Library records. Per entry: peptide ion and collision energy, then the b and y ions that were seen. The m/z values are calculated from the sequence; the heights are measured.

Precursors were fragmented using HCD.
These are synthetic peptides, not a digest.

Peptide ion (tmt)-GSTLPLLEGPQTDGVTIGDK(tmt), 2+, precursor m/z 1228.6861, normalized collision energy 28
1) add_peak(376.276, 730) = y1
2) add_peak(475.271, 150) = b3
3) add_peak(548.324, 340) = y3
4) add_peak(588.355, 1000) = b4
5) add_peak(661.408, 90) = y4
6) add_peak(685.408, 60) = b5
7) add_peak(762.456, 250) = y5
8) add_peak(798.492, 280) = b6
9) add_peak(911.576, 400) = b7
10) add_peak(918.546, 680) = y7
11) add_peak(935.012, 250) = y16²⁺
12) add_peak(991.554, 60) = y17²⁺
13) add_peak(1033.573, 100) = y8
14) add_peak(1040.619, 710) = b8
15) add_peak(1097.640, 170) = b9
16) add_peak(1134.620, 100) = y9
17) add_peak(1322.752, 50) = b11
18) add_peak(1359.732, 220) = y11
19) add_peak(1416.753, 550) = y12
20) add_peak(1423.799, 50) = b12
21) add_peak(1538.826, 360) = b13
22) add_peak(1545.796, 170) = y13
23) add_peak(1658.880, 70) = y14
24) add_peak(1869.017, 170) = y16

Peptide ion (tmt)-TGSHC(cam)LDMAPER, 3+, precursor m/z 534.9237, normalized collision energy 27
1) add_peak(175.119, 133) = y1
2) add_peak(306.669, 267) = b4²⁺
3) add_peak(386.684, 1000) = b5²⁺
4) add_peak(401.214, 200) = y3
5) add_peak(443.226, 333) = b6²⁺
6) add_peak(472.251, 200) = y4
7) add_peak(475.271, 133) = b3
8) add_peak(496.220, 133) = y8²⁺
9) add_peak(500.740, 933) = b7²⁺
10) add_peak(566.260, 133) = b8²⁺
11) add_peak(601.778, 200) = b9²⁺
12) add_peak(603.292, 333) = y5
13) add_peak(612.330, 333) = b4
14) add_peak(718.319, 533) = y6
15) add_peak(831.403, 333) = y7
16) add_peak(991.434, 133) = y8

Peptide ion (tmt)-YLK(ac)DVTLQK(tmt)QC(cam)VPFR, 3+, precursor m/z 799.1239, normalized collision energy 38
1) add_peak(175.119, 990) = y1
2) add_peak(210.124, 20) = y3²⁺
3) add_peak(322.187, 70) = y2
4) add_peak(338.715, 110) = b3²⁺
5) add_peak(393.234, 1000) = b1
6) add_peak(396.229, 140) = b4²⁺
7) add_peak(419.240, 930) = y3
8) add_peak(445.763, 20) = b5²⁺
9) add_peak(496.287, 180) = b6²⁺
10) add_peak(506.318, 490) = b2
11) add_peak(518.309, 150) = y4
12) add_peak(582.331, 100) = y7²⁺
13) add_peak(646.361, 140) = y8²⁺
14) add_peak(676.423, 270) = b3
15) add_peak(678.339, 150) = y5
16) add_peak(702.903, 110) = y9²⁺
17) add_peak(753.427, 120) = y10²⁺
18) add_peak(791.450, 930) = b4
19) add_peak(795.487, 170) = b9²⁺
20) add_peak(802.961, 570) = y11²⁺
21) add_peak(806.398, 200) = y6
22) add_peak(859.516, 140) = b10²⁺
23) add_peak(860.474, 150) = y12²⁺
24) add_peak(890.518, 170) = b5
25) add_peak(939.532, 210) = b11²⁺
26) add_peak(945.527, 150) = y13²⁺
27) add_peak(989.066, 120) = b12²⁺
28) add_peak(991.566, 170) = b6
29) add_peak(1002.069, 200) = y14²⁺
30) add_peak(1104.650, 60) = b7
31) add_peak(1111.126, 130) = b14²⁺
32) add_peak(1163.656, 100) = y7
33) add_peak(1232.709, 50) = b8
34) add_peak(1291.714, 80) = y8
35) add_peak(1404.798, 60) = y9
36) add_peak(1505.846, 40) = y10
37) add_peak(1604.914, 10) = y11
38) add_peak(1719.941, 10) = y12